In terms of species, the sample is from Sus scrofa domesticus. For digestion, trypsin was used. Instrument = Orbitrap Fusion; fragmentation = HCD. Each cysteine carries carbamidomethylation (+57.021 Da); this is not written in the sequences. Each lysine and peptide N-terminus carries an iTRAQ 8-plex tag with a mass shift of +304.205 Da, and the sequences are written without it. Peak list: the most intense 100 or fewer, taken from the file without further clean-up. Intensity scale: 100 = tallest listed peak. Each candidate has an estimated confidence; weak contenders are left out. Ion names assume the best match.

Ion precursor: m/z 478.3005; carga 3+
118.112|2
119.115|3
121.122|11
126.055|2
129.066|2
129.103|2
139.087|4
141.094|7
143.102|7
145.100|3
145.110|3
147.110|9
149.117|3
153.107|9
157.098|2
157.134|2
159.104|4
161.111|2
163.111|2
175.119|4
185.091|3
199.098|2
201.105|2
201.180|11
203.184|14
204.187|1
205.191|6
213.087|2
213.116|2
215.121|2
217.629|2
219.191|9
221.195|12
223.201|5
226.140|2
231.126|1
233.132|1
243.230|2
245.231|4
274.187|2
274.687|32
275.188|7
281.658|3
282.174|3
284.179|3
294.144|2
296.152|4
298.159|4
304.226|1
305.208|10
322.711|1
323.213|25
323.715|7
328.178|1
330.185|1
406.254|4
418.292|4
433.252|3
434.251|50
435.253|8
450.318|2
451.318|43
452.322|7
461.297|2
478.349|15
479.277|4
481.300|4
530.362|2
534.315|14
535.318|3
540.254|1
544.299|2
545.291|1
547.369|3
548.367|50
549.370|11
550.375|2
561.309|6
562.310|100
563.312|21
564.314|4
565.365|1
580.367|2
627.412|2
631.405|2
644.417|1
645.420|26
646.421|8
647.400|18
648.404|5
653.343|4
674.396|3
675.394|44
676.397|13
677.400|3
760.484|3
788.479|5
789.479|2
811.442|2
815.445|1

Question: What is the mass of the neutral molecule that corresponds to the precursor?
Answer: The m/z less the proton mass (1.00728), all multiplied by 3, is 1431.880 Da.

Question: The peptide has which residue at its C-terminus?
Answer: Lysine, i.e. K.

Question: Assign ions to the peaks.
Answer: 451.318 [y1 +K]; 548.367 [y2 +P]; 274.687 [y2++]; 645.420 [y3 +P]; 323.213 [y3++]; 434.251 [b1 +E]; 562.310 [b2 +Q]; 675.394 [b3 +L]; 788.479 [b4 +L]; 627.412 [y3-H2O]; 544.299 [b2-H2O]; 406.254 [a1]; 534.315 [a2]; 647.400 [a3]; 760.484 [a4]; 118.112 [tag reporter]; 119.115 [tag reporter]; 121.122 [tag reporter]; 275.188 [y2++ isotope]; 323.715 [y3++ isotope]; 435.253 [b1 isotope]; 452.322 [y1 isotope]; 535.318 [a2 isotope]; 549.370 [y2 isotope]; 550.375 [y2 2nd isotope]; 563.312 [b2 isotope]; 564.314 [b2 2nd isotope]; 646.421 [y3 isotope]; 648.404 [a3 isotope]; 676.397 [b3 isotope]; 677.400 [b3 2nd isotope]; 789.479 [b4 isotope]

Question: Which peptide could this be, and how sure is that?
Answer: {"EQLLPPK": "fairly high, 95%"}

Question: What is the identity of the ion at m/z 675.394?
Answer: What appears at m/z 675.394 is b3, namely the first 3 residues (EQL), charge 1+.

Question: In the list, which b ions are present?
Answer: b1, b2, b3 and b4.

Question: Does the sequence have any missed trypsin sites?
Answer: No missed cleavages.

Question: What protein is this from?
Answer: Titin (A0A480SN35), residues 13670 to 13676 (shared; other genes: 19).